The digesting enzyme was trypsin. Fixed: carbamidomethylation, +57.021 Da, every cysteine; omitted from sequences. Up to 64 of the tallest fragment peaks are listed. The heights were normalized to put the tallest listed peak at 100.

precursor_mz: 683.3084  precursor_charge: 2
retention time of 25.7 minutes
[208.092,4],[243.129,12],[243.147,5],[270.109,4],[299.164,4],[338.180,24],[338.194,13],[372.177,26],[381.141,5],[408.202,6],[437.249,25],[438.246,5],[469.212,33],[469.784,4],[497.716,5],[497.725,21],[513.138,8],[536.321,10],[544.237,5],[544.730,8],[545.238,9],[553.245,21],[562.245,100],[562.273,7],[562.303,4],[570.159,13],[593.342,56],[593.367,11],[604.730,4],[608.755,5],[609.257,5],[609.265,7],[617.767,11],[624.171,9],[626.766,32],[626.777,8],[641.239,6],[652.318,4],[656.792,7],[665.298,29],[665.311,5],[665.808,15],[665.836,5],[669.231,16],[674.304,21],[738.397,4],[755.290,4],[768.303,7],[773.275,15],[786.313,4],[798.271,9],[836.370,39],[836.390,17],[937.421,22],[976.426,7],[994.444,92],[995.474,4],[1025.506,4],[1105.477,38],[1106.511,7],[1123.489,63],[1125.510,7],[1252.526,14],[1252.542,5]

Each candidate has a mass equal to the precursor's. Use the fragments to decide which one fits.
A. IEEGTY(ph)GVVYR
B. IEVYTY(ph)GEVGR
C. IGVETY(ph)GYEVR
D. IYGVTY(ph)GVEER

Option A: IEEGTY(ph)GVVYR. Match counts for b and y ions: 15 for A, 4 for B, 2 for C and 3 for D.

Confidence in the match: 0.99
Marked peaks: {"y_2": 338.180, "b_3": 372.177, "y_3": 437.249, "y_7^2": 469.212, "y_8^2": 497.725, "y_4": 536.321, "y_9-H2O^2": 553.245, "y_9^2": 562.245, "y_5": 593.342, "y_10-H2O^2": 617.767, "y_10^2": 626.766, "p-H2O^2": 674.304, "b_6": 773.275, "y_6": 836.370, "y_7": 937.421, "y_8-H2O": 976.426, "y_8": 994.444, "y_9-H2O": 1105.477, "y_9": 1123.489, "y_10": 1252.526}